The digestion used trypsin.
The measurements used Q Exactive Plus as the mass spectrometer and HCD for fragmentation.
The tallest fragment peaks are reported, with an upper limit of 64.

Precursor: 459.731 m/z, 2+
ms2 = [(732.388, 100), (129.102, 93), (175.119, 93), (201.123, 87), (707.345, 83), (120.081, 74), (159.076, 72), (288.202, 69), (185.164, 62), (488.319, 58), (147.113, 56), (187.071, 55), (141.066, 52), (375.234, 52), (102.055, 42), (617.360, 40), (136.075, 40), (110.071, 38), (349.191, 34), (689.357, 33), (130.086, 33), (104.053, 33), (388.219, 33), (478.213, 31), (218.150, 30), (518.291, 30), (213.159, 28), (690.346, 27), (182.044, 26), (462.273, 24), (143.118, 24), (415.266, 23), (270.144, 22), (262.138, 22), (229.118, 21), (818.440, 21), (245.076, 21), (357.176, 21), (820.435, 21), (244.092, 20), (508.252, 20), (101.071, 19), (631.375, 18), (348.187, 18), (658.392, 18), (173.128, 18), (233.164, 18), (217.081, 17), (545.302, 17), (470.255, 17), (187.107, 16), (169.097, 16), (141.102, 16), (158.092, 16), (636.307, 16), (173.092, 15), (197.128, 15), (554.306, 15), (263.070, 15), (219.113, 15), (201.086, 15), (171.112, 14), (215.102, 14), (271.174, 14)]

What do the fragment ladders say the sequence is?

The precursor ion at m/z 459.731 carries charge 2+, so its neutral mass is 917.447 Da.

The y series goes from the C-terminus, and its starting value is water plus a proton (19.018):
y1 175.119: +156.101 = R
y2 288.202: +113.083 = L/I
y3 375.234: +87.032 = S
y4 488.319: +113.085 = L/I
y5 617.360: +129.041 = E
y6 732.388: +115.028 = D
Step from the final y ion to the whole peptide (MH+): 186.07 = a gap (could be W, or A + D, or E + G, in either order)

The steps fix <186.07>DELSLR, where a mass stands for residues that they leave open. Leu and Ile weigh the same, so both are written L.

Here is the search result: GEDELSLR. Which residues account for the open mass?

186.07: GE, 186.064 by calculation
Total: 917.445 Da calculated, 917.447 Da from the precursor.

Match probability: 99%
Peaks accounted for:
imm. E 102.055
y1-17 158.092
a2 159.076
y1 175.119
b2 187.071
y2-17 271.174
y2 288.202
y3 375.234
y4 488.319
y5 617.360
y6 732.388